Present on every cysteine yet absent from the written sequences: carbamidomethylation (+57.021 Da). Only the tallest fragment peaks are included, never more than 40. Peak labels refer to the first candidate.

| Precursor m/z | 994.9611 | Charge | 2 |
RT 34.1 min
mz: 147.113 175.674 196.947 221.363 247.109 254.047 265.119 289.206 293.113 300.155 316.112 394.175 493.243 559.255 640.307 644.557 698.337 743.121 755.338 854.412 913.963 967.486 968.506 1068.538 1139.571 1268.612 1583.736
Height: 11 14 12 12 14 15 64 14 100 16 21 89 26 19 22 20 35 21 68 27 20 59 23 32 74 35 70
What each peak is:
* 147.113 = y1+
* 265.119 = a2+
* 293.113 = b2+
* 300.155 = IGE internal
* 316.112 = GEE internal
* 394.175 = y3+
* 493.243 = y4+
* 640.307 = y5+
* 755.338 = y6+
* 854.412 = y7+
* 967.486 = y8+
* 1068.538 = y9+
* 1139.571 = y10+
* 1268.612 = y11+
* 1583.736 = y14+
Peptide matches:
- EYIGEEEATLVDFVCSK (99%)
Intensity explained: 77%
From protein: RNA-binding protein 25 (RBM25, P49756)
Species: Homo sapiens
Residues whose order the peaks leave open: E1-Y2, G4-E6, C15-S16

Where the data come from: The sample comes from Homo sapiens. The sample: run type: fraction series; strain: Hep3B; material: cells; health: hepatocellular carcinoma; method: Q Exactive, data-dependent LC-MS/MS; fraction: fraction 24. Precursor fragmentation: HCD.